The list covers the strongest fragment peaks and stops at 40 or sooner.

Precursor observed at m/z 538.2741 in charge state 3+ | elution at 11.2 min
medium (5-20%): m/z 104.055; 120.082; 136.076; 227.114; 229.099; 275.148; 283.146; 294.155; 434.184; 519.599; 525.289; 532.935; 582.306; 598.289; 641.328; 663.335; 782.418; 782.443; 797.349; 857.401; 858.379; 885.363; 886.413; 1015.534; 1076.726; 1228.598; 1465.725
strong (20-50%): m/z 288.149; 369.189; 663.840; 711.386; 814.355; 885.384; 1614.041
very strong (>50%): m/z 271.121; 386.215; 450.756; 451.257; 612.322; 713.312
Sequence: MRYFDTAVSRPGRG, probability 0.90
Mods: none | Molecular formula: C69H109N23O20S | Theoretical neutral mass: 1611.7940 Da | Precursor mass error: +4.0 ppm | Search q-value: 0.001 | Protein match: HLA class I histocompatibility antigen, C alpha chain (HLA-C, P10321) | Residues: 29-42
Annotated peaks: b5+ (713.312), y6-NH3+ (612.322), y4+ (386.215), b2-NH3+ (271.121), y9++ isotope (451.257), y9++ (450.756), y7-NH3+ (711.386), b7+ (885.384), y4-NH3+ (369.189), b2+ (288.149), b6+ (814.355), imm Y (136.076), a7+ (857.401), y10+ (1015.534), y8-NH3+ (782.418), y5-NH3+ (525.289), imm F (120.082), b3-NH3+ (434.184), imm M (104.055), y12++ (663.335), b4+ (598.289)

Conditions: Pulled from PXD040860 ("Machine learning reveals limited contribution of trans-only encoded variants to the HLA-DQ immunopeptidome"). Species of origin: Homo sapiens. The spectra come from peptides that were not subjected to protease digestion. Recorded on TripleTOF 5600.